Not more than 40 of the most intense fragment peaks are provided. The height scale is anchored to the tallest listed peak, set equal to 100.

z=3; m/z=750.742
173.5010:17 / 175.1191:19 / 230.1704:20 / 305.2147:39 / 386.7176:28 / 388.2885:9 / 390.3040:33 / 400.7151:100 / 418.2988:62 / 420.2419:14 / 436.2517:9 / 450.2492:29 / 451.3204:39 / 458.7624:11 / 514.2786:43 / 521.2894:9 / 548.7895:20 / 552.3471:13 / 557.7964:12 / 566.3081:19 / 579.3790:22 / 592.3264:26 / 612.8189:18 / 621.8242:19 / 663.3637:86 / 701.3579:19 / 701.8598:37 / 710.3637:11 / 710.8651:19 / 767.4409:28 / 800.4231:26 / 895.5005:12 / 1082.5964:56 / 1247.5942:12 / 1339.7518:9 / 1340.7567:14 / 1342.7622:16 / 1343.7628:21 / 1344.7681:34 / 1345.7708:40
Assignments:
451.3204 → y1
579.3790 → y2
767.4409 → y4
895.5005 → y5
420.2419 → b1
521.2894 → b2
592.3264 → b3
663.3637 → b4
800.4231 → b5
400.7151 → b5++
450.2492 → b6++
514.2786 → b7++
557.7964 → b8++
621.8242 → b9++
548.7895 → b8-H2O++
612.8189 → b9-H2O++
305.2147 → tag ion
Peptide: [TMTpro]-DTAAHVQSQLQGMQK[TMTpro] (confidence 99%)
Elemental formula: C83[13C]14H162N24[15N]4O30S
Monoisotopic mass: 2249.2083 Da
Share of listed intensity explained: 51%
Bond coverage: 13 of 14
Neutral mass: 2249.204 Da
Residues whose order the peaks leave open: G12-M13

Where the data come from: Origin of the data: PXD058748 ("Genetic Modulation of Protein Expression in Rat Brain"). The biological material was derived from Rattus norvegicus. Conditions of this sample: material: whole brain. Digestion protease: trypsin. Tandem mass spectra were obtained on Orbitrap Fusion by means of HCD fragmentation.